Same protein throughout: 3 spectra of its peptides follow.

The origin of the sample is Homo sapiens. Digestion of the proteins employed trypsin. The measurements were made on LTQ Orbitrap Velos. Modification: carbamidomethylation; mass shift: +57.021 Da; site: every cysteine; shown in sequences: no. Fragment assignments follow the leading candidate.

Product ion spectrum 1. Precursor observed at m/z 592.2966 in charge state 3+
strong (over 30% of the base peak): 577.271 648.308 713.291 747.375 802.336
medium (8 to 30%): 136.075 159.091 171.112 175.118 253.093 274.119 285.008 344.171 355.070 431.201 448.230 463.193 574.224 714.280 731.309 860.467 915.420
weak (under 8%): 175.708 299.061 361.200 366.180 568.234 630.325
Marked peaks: 175.118: y1 +R | 361.200: y2 +W | 448.230: y3 +S | 577.271: y4 +E | 648.308: y5 +A | 747.375: y6 +V | 860.467: y7 +L | 366.180: b3 +EVH | 568.234: b5 +DS | 731.309: b6 +Y | 802.336: b7 +A | 915.420: b8 +L | 344.171: y2-NH3 | 431.201: y3-NH3 | 463.193: b4-H2O | 713.291: b6-H2O | 171.112: int. VA | 253.093: int. HD | 274.119: int. SW | 136.075: Imm-Y | 159.091: Imm-W
Likeliest peptide: EVHDSYALLVAESWR (confidence 99%)

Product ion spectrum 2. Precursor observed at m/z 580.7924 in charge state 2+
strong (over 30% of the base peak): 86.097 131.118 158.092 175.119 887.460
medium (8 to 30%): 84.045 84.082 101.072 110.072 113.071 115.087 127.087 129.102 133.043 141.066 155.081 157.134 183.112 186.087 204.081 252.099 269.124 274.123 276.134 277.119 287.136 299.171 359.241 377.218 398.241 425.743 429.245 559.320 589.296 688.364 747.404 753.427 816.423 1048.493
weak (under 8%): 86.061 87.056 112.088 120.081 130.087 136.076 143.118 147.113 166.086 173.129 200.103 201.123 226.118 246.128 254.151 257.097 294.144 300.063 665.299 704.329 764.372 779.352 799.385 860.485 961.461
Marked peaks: 175.119: y1 +R | 359.241: y3 +AL | 559.320: y5 +AE | 688.364: y6 +E | 816.423: y7 +Q | 887.460: y8 +A | 274.123: b2 +LC | 158.092: y1-NH3 | 246.128: a2 | 84.045: Imm-E-H2O | 86.097: Imm-L/I | 101.072: Imm-Q | 112.088: Imm-R-NH3 | 133.043: Imm-C(cam)
Likeliest peptide: LCAQEAEALR (confidence 99%)

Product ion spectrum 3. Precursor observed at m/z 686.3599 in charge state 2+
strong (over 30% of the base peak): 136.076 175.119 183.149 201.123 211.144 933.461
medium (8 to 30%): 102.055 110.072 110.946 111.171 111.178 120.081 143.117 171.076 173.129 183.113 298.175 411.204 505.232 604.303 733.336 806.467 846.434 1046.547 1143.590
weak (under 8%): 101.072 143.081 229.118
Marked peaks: 175.119: y1 +R | 505.232: y4 +SQD | 604.303: y5 +V | 733.336: y6 +E | 846.434: y7 +L | 933.461: y8 +S | 1046.547: y9 +I | 1143.590: y10 +P | 229.118: b2 +EV | 102.055: a1 | 201.123: a2 | 298.175: a3 | 183.149: int. PI-CO | 211.144: int. PI | 101.072: Imm-Q
Likeliest peptide: EVPISLEVSQDR (confidence 99%)

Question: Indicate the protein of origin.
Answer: Synemin (SYNM, O15061).